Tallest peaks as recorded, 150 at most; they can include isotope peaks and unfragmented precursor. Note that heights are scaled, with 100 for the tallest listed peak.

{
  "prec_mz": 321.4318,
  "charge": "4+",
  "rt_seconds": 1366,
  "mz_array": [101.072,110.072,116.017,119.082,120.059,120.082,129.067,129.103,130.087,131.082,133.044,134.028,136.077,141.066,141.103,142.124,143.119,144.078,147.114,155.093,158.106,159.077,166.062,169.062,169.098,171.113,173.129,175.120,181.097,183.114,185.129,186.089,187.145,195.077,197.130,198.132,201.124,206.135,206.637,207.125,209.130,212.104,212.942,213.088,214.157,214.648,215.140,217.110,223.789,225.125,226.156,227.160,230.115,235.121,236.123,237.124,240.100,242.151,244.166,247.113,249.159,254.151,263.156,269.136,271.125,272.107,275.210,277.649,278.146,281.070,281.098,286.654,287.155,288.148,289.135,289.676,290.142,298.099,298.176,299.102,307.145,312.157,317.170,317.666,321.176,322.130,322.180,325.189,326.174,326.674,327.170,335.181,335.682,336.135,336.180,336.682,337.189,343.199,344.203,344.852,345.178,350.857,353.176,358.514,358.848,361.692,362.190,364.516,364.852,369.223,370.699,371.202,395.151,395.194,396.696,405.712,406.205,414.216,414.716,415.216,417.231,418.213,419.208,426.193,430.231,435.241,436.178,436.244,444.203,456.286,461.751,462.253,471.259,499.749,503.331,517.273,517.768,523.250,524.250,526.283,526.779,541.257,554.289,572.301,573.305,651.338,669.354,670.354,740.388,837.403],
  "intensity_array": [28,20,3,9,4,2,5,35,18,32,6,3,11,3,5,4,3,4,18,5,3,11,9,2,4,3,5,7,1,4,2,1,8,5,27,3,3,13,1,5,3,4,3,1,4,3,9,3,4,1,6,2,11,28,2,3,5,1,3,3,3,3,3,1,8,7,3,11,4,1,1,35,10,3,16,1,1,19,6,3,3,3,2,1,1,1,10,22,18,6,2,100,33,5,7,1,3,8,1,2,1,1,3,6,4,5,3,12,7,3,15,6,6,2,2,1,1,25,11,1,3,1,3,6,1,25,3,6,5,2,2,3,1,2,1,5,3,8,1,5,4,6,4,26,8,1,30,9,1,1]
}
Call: ITQLSAPHC[Carbamidomethyl]KK
Est. probability: 99%
Precursor error: +9.1 ppm; Explained intensity: 71%; Cleavages seen: 9 of 10
Annotation: 101.072 -> Imm-Q | 110.072 -> Imm-H | 129.103 -> y1-H2O | 130.087 -> y1-NH3 | 131.082 -> internal SA-CO | 133.044 -> Imm-C(cam) | 141.066 -> internal SA-H2O | 141.103 -> internal AP-CO | 147.114 -> y1 | 159.077 -> internal SA | 169.098 -> internal AP | 173.129 -> internal LS-CO | 183.114 -> internal LS-H2O | 187.145 -> a2 | 197.130 -> b2-H2O | 198.132 -> b2-H2O 13C | 201.124 -> internal LS | 207.125 -> internal PH-CO | 212.104 -> internal TQ-H2O | 214.157 -> internal QL-CO | 215.140 -> b2 | 223.789 -> y5³⁺ | 230.115 -> internal TQ | 235.121 -> internal PH | 236.123 -> internal PH 13C | 242.151 -> internal QL | 275.210 -> y2 | 286.654 -> y4²⁺ | 287.155 -> y4²⁺ 13C | 289.135 -> internal C[Carbamidomethyl]K | 290.142 -> internal C[Carbamidomethyl]K 13C | 298.099 -> internal HC[Carbamidomethyl] | 299.102 -> internal HC[Carbamidomethyl] 13C | 317.170 -> precursor-NH3⁴⁺ | 325.189 -> b3-H2O | 326.174 -> b3-NH3 | 335.181 -> y5²⁺ | 335.682 -> y5²⁺ 13C | 336.180 -> y5²⁺ 13C2 | 336.682 -> y5²⁺ 13C3 | 343.199 -> b3 | 344.203 -> b3 13C | 370.699 -> y6²⁺ | 371.202 -> y6²⁺ 13C | 395.151 -> internal PHC[Carbamidomethyl] | 414.216 -> y7²⁺ | 414.716 -> y7²⁺ 13C | 415.216 -> y7²⁺ 13C2 | 417.231 -> y3-H2O | 418.213 -> y3-NH3 | 426.193 -> internal HC[Carbamidomethyl]K | 430.231 -> internal TQLS | 435.241 -> y3 | 436.244 -> y3 13C | 456.286 -> b4 | 461.751 -> y8-H2O²⁺ | 462.253 -> y8-H2O²⁺ 13C | 523.250 -> internal PHC[Carbamidomethyl]K | 524.250 -> internal PHC[Carbamidomethyl]K 13C | 554.289 -> y4-H2O | 572.301 -> y4 | 573.305 -> y4 13C | 669.354 -> y5 | 670.354 -> y5 13C | 740.388 -> y6

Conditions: The sample was obtained from Homo sapiens. Proteolytic enzyme: trypsin. Fragmented using HCD.